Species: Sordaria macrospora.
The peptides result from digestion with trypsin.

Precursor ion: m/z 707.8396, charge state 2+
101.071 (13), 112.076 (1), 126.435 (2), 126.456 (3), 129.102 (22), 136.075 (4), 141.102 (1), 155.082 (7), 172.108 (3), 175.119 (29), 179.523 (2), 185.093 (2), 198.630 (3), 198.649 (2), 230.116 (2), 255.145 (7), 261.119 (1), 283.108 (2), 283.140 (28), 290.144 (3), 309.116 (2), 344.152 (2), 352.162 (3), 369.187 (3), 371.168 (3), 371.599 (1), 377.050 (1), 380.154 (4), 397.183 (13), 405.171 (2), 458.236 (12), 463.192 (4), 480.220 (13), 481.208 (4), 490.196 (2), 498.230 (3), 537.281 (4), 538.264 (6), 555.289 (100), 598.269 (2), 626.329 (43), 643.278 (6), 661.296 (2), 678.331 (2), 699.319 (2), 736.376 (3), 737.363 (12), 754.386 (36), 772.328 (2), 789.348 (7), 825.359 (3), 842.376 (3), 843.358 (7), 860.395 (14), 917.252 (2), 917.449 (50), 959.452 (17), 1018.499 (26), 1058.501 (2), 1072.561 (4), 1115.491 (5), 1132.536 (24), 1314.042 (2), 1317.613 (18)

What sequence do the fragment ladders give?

The neutral mass of the precursor (m/z 707.8396, 2+) is 1413.665 Da.

Starting from water plus a proton (19.018), the y series reads from the C-terminus:
y1 175.119: +156.101 = R
y2 290.144: +115.025 = D
y4 458.236: +168.092 = a gap that fits A + P (order open)
y5 555.289: +97.053 = P
y6 626.329: +71.040 = A
y7 754.386: +128.057 = Q
y8 917.449: +163.063 = Y
y9 1018.499: +101.050 = T
y10 1132.536: +114.037 = N
y12 1317.613: +185.077 = a gap that fits A + N, or G + Q (order open)
Gap from the last y ion to MH+: 97.06 = P

b ladder as read from the N-terminus, with a proton (1.007) as the base:
b2 155.082: +154.075 = a gap that fits G + P (order open)
b3 283.140: +128.058 = Q
b4 397.183: +114.043 = N
b5 498.230: +101.047 = T
b6 661.296: +163.066 = Y
b7 789.348: +128.052 = Q
b8 860.395: +71.047 = A

Joining the ladders at b 155.082 and y 1317.613: 57.02 = G

From these steps alone: PGQNTYQAP[gap 168.092]DR.

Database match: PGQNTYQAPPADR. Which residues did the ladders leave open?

The gap of 168.092 is PA, calculated 168.090.
Peptide mass: 1413.664 Da (calculated).

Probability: 99%
Fragment matches: y_1 at 175.119 | y_2 at 290.144 | y_4 at 458.236 | y_5 at 555.289 | y_6 at 626.329 | y_7 at 754.386 | y_8 at 917.449 | y_9 at 1018.499 | y_10 at 1132.536 | y_12 at 1317.613 | b_2 at 155.082 | b_3 at 283.140 | b_4 at 397.183 | b_5 at 498.230 | b_6 at 661.296 | b_7 at 789.348 | b_8 at 860.395 | y_3-NH3 at 344.152 | y_5-H2O at 537.281 | y_5-NH3 at 538.264 | y_7-H2O at 736.376 | y_7-NH3 at 737.363 | y_7-NH3++ at 369.187 | b_4-NH3 at 380.154 | b_5-H2O at 480.220 | b_5-NH3 at 481.208 | b_6-H2O at 643.278 | b_7-NH3 at 772.328 | b_8-H2O at 842.376 | b_8-NH3 at 843.358 | a_3 at 255.145 | parent-NH3++ at 699.319 | Imm-Q at 101.071 | Imm-Y at 136.075